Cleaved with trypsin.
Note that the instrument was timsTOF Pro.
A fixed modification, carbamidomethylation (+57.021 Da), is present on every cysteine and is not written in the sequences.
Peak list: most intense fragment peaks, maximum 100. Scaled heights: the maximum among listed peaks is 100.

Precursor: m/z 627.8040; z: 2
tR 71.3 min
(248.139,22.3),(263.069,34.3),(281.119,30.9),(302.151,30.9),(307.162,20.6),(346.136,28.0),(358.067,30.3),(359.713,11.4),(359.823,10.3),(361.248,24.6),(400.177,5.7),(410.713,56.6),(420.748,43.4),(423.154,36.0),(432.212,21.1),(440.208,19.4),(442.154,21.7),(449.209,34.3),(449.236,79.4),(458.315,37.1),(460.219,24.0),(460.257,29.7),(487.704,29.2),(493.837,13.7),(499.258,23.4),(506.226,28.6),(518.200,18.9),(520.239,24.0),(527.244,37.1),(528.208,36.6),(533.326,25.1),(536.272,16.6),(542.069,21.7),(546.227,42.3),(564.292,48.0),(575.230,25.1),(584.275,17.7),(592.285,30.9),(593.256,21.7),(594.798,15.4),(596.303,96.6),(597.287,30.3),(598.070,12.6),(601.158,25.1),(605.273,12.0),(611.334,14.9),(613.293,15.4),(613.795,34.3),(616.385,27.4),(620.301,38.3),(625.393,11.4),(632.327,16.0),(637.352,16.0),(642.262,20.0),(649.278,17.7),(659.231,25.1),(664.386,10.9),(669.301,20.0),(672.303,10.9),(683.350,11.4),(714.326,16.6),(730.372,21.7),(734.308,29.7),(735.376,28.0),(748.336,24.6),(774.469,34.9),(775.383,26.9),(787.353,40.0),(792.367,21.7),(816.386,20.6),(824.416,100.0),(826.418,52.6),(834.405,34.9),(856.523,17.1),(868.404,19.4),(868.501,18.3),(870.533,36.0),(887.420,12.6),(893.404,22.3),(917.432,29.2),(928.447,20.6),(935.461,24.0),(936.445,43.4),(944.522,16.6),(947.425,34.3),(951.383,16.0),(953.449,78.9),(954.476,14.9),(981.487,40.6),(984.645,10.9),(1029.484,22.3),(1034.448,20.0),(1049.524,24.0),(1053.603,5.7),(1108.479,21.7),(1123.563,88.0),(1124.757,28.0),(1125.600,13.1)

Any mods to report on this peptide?
No modifications to list.

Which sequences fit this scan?
MGLEDIFSQSK [firm, 99%]

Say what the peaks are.
824.416 (y7), 596.303 (y5), 1123.563 (y10), 449.236 (y4), 953.449 (y8), 936.445 (y8-NH3), 546.227 (b5), 528.208 (b5-H2O), 302.151 (b3), 935.461 (y8-H2O), 1049.524 (y9-NH3), 893.404 (b8), 1108.479 (b10), 432.212 (y4-NH3)

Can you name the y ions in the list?
y4, y5, y7, y8 and y10.

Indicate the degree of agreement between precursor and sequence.
The calculated m/z comes out at 627.8054, for an error of -2.2 ppm.

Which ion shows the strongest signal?
The peak at m/z 824.416 comes from y7, that is, the last 7 residues (DIFSQSK), charge 1+.